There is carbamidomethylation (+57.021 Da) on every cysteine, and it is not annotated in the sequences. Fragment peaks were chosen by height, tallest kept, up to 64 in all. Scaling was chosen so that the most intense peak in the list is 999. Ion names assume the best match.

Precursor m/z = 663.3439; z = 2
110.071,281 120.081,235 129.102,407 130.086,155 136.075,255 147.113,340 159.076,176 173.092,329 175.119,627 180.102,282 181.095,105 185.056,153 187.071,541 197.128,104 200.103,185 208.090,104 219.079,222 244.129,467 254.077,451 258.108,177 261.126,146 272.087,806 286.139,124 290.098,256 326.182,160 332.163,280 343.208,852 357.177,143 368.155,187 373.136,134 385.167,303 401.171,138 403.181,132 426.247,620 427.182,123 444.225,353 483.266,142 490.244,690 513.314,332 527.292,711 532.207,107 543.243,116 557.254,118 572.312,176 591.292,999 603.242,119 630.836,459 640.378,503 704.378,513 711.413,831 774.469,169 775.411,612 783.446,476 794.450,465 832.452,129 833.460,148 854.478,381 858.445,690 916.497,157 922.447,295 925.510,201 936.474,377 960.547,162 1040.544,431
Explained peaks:
mz,ion
175.12,y1 +R
343.21,y3 +PA
513.31,y5 +GI
783.45,y8 +AAQ
854.48,y9 +A
1040.54,y11 +DA
187.07,b2 +N[Deamidated]A
286.14,b3 +V
543.24,b6 +DAA
326.18,y3-NH3
159.08,a2
258.11,int DAA
357.18,int AVDA
Possible sequences: {"N[Deamidated]AVDAAAAQGIPAR": "98%"}
Molecular formula: C55H92N18O20
Calculated monoisotopic mass: 1324.6735 Da
Cleavages seen: 7 of 13
Neutral mass: 1324.673 Da
Stretches of unproven order: N1-A2, D4-A5, A7-Q9, G10-I11, P12-A13

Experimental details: Proteins were digested with trypsin. The instrument in this experiment was Q Exactive; ions were fragmented by HCD.